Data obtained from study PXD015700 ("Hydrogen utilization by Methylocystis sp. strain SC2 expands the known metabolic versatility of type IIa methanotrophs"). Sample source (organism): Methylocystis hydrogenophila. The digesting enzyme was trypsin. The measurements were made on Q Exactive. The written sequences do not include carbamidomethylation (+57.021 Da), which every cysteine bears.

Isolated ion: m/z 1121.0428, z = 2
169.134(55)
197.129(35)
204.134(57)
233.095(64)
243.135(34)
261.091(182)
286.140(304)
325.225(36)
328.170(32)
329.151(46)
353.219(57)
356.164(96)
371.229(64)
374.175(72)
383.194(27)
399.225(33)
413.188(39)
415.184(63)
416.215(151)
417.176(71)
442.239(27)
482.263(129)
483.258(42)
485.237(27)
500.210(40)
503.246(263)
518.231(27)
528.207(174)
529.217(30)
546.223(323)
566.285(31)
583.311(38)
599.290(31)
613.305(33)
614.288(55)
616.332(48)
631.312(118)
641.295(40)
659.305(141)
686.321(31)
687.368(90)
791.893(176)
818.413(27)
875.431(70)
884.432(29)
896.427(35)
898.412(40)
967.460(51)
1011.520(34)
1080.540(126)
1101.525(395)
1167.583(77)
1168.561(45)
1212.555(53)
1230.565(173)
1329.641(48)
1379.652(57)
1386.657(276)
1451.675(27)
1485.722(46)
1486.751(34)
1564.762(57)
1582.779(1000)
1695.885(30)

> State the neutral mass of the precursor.
2240.071 Da, where the mass equals 2 times (m/z − 1.00728).

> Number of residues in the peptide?
Length: 22 residues.

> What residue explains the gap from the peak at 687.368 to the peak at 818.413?
Taking the difference yields 131.045, in agreement with methionine (M), residue mass 131.040.

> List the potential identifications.
EMIGDIPVGVEPEGMAISPDGK
Probability correct: 99%

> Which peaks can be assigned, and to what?
int PV-CO: 169.13
int PV: 197.13
y2: 204.13
a2: 233.10
b2: 261.09
int IGD: 286.14
int PVGV: 353.22
b3-H2O: 356.16
b3: 374.18
int GDIP: 383.19
int IGDI: 399.23
b4-H2O: 413.19
y4: 416.22
int PVGVE: 482.26
y5-H2O: 485.24
y5: 503.25
a5: 518.23
b5: 546.22
int PEGMAI: 599.29
y6: 616.33
a6: 631.31
b6-H2O: 641.30
b6: 659.31
y7: 687.37
y16²⁺: 791.89
y8: 818.41
y9: 875.43
b10: 1011.52
y11: 1101.53
y12-H2O: 1212.56
y12: 1230.57
y13: 1329.64
y14: 1386.66
y15: 1485.72
y16-H2O: 1564.76
y16: 1582.78

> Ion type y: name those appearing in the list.
y2, y4, y5, y6, y7, y8, y9, y11, y12, y13, y14, y15 and y16.

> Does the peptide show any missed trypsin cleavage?
None present.

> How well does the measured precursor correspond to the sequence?
With a calculated m/z of 1121.0425, the error comes to +0.3 ppm.

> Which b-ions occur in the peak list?
b2, b3, b5, b6 and b10.